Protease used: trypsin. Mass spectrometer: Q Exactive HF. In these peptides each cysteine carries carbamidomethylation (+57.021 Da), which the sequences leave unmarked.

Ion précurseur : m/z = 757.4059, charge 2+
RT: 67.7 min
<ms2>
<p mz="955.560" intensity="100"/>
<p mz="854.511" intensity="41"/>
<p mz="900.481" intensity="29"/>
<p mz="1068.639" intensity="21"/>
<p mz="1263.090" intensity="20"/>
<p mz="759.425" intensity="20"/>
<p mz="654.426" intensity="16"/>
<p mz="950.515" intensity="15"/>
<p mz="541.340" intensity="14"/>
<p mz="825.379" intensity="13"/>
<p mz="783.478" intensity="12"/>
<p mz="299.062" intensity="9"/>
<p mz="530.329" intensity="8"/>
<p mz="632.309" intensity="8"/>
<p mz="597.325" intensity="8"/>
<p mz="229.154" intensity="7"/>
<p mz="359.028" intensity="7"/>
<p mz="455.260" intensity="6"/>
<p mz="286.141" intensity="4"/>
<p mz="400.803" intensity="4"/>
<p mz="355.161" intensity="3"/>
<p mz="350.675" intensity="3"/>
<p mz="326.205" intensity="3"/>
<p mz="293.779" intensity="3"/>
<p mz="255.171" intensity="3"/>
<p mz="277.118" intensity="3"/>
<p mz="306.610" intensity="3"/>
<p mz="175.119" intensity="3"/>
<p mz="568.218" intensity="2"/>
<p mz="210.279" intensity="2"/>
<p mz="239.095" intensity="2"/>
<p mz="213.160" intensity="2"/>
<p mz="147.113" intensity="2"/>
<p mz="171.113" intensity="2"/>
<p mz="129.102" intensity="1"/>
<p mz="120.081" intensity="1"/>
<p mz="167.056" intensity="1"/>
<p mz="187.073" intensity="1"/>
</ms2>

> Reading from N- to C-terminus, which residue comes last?
Arginine, symbol R.

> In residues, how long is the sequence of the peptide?
The peptide is 14 residues long.

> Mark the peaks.
175.119 y1 +R, 541.340 y5, 654.426 y6 +L, 783.478 y7 +E, 854.511 y8 +A, 955.560 y9 +T, 1068.639 y10 +L, 171.113 b2 +LG, 286.141 b3 +D, 213.160 int. VL

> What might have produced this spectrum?
1) LGDCLTAELPGVLR (prob. 99%)

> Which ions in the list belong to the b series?
b2 and b3.

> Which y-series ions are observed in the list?
y1, y5, y6, y7, y8, y9 and y10.

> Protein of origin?
TATA-binding protein interacting (TIP20) domain-containing protein (CHLRE_03g177053v5, A0A2K3DXH4), residues 652 to 665.

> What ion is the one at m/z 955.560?
m/z 955.560 is y9: the last 9 residues (TAELPGVLR), charge 1+.